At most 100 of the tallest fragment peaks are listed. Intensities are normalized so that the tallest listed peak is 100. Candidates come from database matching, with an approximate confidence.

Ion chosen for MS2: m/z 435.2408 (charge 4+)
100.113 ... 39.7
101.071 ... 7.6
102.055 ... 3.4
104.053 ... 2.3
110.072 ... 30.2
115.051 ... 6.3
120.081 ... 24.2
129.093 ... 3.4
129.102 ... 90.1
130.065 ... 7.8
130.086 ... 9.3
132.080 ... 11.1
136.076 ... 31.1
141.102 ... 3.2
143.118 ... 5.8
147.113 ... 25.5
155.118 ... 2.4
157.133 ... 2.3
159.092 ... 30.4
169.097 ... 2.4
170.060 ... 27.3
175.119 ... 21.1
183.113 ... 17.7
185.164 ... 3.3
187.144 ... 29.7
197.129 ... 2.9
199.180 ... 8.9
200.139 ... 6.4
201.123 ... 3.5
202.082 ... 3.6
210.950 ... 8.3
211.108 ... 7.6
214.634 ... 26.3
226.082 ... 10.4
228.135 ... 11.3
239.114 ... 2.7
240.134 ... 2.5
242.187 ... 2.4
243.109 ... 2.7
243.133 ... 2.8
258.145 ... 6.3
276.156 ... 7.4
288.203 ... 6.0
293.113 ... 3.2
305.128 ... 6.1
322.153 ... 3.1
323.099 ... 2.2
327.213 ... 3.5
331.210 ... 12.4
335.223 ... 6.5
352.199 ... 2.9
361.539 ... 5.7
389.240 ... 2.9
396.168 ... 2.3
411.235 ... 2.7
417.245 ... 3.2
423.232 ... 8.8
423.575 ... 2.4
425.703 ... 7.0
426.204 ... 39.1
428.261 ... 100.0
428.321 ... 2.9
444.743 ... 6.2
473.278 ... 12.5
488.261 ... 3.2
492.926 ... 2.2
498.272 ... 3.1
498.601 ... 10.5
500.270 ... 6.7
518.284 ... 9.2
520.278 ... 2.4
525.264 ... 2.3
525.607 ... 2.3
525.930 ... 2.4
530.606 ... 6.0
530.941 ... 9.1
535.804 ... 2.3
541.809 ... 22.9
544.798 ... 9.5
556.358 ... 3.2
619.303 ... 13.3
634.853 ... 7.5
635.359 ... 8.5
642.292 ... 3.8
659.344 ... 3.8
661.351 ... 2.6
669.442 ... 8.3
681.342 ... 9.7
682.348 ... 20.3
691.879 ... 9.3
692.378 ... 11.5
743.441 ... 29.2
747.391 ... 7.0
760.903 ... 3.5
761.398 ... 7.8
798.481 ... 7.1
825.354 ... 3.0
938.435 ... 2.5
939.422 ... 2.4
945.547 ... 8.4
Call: LNQNSVHFELKPGVR
How sure: 0.99
Modified residues: none
Error: +1.1 ppm
Intensity explained: 35%
Cleavages seen: 11 of 14
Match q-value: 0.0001
Precursor neutral mass: 1736.934 Da
Stretches of unproven order: L1-N2, S5-V6, G13-V14
Fragment ions: {"y1": 175.12, "y3": 331.21, "y4": 428.26, "y4^2": 214.63, "y5": 556.36, "y6": 669.44, "y6^2": 335.22, "y7": 798.48, "y8": 945.55, "y8^2": 473.28, "y9^2": 541.81, "y9^3": 361.54, "y11^2": 634.85, "y11^3": 423.58, "y12^2": 691.88, "b2": 228.14, "y4-NH3": 411.24, "y13-NH3^2": 747.39, "b2-NH3": 211.11, "a2": 200.14, "immonium Q": 101.07, "immonium E": 102.06, "immonium H": 110.07, "immonium F": 120.08, "y11^2 isotope": 635.36, "y12^2 isotope": 692.38}

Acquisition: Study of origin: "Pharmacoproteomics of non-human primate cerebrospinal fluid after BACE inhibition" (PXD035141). The biological material was derived from Macaca mulatta. Digestion was done with trypsin. Spectra were recorded on Q Exactive using HCD fragmentation.